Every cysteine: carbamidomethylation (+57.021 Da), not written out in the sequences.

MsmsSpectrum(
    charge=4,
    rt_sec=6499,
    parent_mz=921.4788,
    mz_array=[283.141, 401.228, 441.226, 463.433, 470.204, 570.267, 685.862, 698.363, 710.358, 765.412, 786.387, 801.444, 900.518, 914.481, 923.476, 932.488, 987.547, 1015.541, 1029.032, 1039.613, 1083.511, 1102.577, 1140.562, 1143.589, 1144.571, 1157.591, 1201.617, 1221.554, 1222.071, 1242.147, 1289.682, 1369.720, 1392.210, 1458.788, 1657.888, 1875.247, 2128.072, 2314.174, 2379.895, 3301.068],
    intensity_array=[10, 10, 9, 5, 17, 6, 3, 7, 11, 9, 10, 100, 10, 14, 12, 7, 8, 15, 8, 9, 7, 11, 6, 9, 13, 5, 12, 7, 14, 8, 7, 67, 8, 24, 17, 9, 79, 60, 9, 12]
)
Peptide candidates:
  HNLRAPLANN[+0.9840]GSVLAQSTPNAWPAWDVPGGQLTTK 80%
Neutral mass: 3681.886 Da
Peak labels:
- PNA internal, 283.141
- y(8)++, 401.228
- PAWD internal, 470.204
- b(15)++, 765.412
- y(8), 801.444
- y(9), 900.518
- b(18)-H2O++, 914.481
- b(18)++, 923.476
- b(9), 987.547
- y(10), 1015.541
- b(20)++, 1029.032
- b(10), 1102.577
- b(22)++, 1157.591
- y(11), 1201.617
- y(13), 1369.720
- b(26)++, 1392.210
- b(14), 1458.788
- b(16), 1657.888
- b(21), 2128.072
- b(22), 2314.174

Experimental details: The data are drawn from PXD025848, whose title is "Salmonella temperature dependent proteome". The sample was prepared from Salmonella enterica subsp. enterica serovar Typhimurium str. 14028S. Protease for the digest: trypsin. Acquired on Q Exactive.